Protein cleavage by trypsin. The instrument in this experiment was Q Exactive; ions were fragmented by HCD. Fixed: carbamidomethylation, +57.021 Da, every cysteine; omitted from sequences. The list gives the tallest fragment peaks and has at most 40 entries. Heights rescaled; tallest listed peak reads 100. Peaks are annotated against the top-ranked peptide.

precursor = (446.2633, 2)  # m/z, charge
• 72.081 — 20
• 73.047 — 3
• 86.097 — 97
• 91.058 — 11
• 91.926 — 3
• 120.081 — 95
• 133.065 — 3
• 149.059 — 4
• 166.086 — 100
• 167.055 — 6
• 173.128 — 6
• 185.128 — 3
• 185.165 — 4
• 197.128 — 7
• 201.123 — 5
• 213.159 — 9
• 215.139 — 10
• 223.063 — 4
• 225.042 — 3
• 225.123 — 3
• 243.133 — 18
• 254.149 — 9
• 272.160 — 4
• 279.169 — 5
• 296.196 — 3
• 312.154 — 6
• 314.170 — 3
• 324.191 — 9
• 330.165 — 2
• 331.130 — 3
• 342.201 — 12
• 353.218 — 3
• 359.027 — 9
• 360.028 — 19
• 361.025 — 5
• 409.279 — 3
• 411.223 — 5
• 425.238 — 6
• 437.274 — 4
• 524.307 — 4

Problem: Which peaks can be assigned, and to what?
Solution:
- 166.086: y(1) +F
- 279.169: y(2) +L
- 243.133: b(2) +EL
- 342.201: b(3) +V
- 225.123: b(2)-H2O
- 324.191: b(3)-H2O
- 437.274: b(4)-H2O
- 215.139: a(2)
- 173.128: int. SL-CO
- 185.128: int. LA
- 185.165: int. LV-CO
- 201.123: int. SL
- 213.159: int. LV
- 254.149: int. LAS-H2O
- 272.160: int. LAS
- 72.081: immonium V
- 86.097: immonium L/I
- 120.081: immonium F

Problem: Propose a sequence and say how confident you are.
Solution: ELVLASLF
Confidence: 90%

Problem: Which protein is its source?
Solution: D-3-phosphoglycerate dehydrogenase (Cthe_3035, A3DJV2, Acetivibrio thermocellus), residues 89 to 96.

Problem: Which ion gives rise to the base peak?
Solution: mz=166.086; ion=y(1); description=the last residue (F), charge 1+

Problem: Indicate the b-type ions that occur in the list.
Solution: b2 and b3.

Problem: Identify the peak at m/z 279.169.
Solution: The signal at m/z 279.169 corresponds to y(2), namely the last 2 residues (LF), charge 1+.